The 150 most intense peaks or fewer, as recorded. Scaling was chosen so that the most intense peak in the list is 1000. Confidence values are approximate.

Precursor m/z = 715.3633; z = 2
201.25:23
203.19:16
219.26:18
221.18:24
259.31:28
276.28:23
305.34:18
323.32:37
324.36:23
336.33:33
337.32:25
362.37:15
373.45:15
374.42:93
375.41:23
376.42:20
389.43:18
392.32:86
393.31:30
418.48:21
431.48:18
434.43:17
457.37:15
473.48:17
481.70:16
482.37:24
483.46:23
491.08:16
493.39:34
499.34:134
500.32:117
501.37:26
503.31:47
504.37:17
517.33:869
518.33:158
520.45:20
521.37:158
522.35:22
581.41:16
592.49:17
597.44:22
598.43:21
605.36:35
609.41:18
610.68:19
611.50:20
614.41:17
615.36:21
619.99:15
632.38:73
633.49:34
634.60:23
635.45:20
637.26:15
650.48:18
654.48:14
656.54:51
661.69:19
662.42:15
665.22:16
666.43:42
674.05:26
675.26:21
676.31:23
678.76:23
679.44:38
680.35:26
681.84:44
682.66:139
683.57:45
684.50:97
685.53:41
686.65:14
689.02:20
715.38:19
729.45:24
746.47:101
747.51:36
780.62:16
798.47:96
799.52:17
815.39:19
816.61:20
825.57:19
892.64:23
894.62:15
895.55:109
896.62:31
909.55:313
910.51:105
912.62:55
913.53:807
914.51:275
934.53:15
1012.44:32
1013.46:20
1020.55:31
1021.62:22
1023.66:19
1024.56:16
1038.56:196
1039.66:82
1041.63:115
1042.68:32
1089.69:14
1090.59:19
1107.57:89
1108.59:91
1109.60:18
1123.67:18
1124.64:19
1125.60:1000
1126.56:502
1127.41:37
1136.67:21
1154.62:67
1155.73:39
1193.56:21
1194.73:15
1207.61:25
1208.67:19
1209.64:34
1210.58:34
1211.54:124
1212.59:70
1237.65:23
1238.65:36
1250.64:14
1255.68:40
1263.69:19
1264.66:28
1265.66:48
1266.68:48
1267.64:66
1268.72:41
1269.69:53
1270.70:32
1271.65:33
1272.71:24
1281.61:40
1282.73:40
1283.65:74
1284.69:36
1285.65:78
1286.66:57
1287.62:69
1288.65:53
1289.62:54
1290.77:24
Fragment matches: {"517.33": "y4", "913.53": "b5", "909.55": "y7", "914.51": "b5 M+1", "1038.56": "y8", "521.37": "b2", "518.33": "y4 M+1", "499.34": "y4-H2O", "1041.63": "b6", "895.55": "b5-H2O", "910.51": "y7 M+1", "746.47": "y6", "684.50": "b3", "798.47": "b4", "392.32": "b1", "1039.66": "y8 M+1", "632.38": "y5", "1154.62": "b7", "503.31": "b2-H2O", "666.43": "b3-H2O", "685.53": "b3 M+1", "1255.68": "b8", "1155.73": "b7 M+1", "747.51": "y6 M+1", "1238.65": "b8-NH3", "493.39": "a2", "633.49": "y5 M+1", "1042.68": "b6 M+1", "1020.55": "y8-H2O", "896.62": "b5-H2O M+1", "393.31": "b1 M+1", "729.45": "y6-NH3", "1237.65": "b8-H2O", "276.28": "y2", "522.35": "b2 M+1", "1136.67": "b7-H2O", "615.36": "y5-NH3", "504.37": "b2-H2O M+1", "799.52": "b4 M+1"}
Likeliest peptide: (+304.21)-SEYNDQLTR - very high
Molecular formula: C53[13C]7H96N17[15N]O22
Precursor mass error: -2.2 ppm
Intensity explained: 47%
Cleavages seen: 8 of 8
Measured neutral mass: 1428.712 Da
Stretches of unproven order: none

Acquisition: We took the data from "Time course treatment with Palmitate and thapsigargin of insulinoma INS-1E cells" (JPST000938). Organism(s): Rattus rattus. Sample conditions: material: INS-1E insulinoma cells; strain: INS-1E. Proteins were cut into peptides with trypsin. Mass spectrometer LTQ Orbitrap Velos, fragmentation CID. Fragment masses are of low resolution, good to about 0.5 m/z.